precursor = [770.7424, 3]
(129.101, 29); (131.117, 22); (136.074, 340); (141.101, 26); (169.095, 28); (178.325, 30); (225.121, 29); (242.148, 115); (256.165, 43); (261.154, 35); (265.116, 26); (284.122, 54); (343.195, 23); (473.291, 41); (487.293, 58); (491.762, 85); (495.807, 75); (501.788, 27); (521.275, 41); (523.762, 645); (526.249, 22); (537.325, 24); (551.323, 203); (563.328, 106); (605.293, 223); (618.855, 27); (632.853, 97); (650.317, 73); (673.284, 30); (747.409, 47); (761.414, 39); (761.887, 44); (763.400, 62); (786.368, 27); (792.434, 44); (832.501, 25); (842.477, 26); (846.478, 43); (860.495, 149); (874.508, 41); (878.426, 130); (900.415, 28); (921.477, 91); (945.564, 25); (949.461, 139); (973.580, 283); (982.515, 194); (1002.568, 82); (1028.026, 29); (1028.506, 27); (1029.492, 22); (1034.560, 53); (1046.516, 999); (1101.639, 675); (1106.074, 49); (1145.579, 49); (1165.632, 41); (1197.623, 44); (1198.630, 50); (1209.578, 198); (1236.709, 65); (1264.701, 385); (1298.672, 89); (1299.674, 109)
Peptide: VGVVAHPSLLQYPADIEM(+15.99)LNK (99%)
Precursor error: -1.5 ppm; Intensity explained: 83%; Backbone bonds with an ion: 14 of 20; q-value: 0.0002; Neutral mass: 2309.205 Da; Order taken from the database: G2-V3, V4-H6, P7-S8, M18-L19, N20-K21
Identified fragments: 261.154 is y2; 521.275 is y4; 650.317 is y5; 763.400 is y6; 878.426 is y7; 949.461 is y8; 1046.516 is y9; 523.762 is y9++; 1209.578 is y10; 605.293 is y10++; 1028.026 is y18++; 1106.074 is y20++; 256.165 is b3; 563.328 is b6; 747.409 is b8; 860.495 is b9; 973.580 is b10; 487.293 is b10++; 1101.639 is b11; 551.323 is b11++; 1264.701 is b12; 632.853 is b12++; 982.515 is y9-CH4SO; 1028.506 is y9-H2O; 1029.492 is y9-NH3; 491.762 is y9-CH4SO++; 1145.579 is y10-CH4SO; 842.477 is b9-H2O; 129.101 is a2; 832.501 is a9; 1236.709 is a12; 141.101 is int PA-CO; 169.095 is int PA; 242.148 is int LQ; 284.122 is int PAD; 526.249 is int PADIE; 673.284 is int PADIEM(+15.99); 136.074 is imm. Y

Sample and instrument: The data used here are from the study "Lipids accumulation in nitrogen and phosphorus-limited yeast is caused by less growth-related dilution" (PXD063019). The study's record names Yarrowia lipolytica and Rhodotorula toruloides. Sample details: strain: IFO0880; material: cells; method: label-free data-dependent acquisition, Orbitrap Fusion Lumos. The protease here was trypsin. Fragmentation: HCD.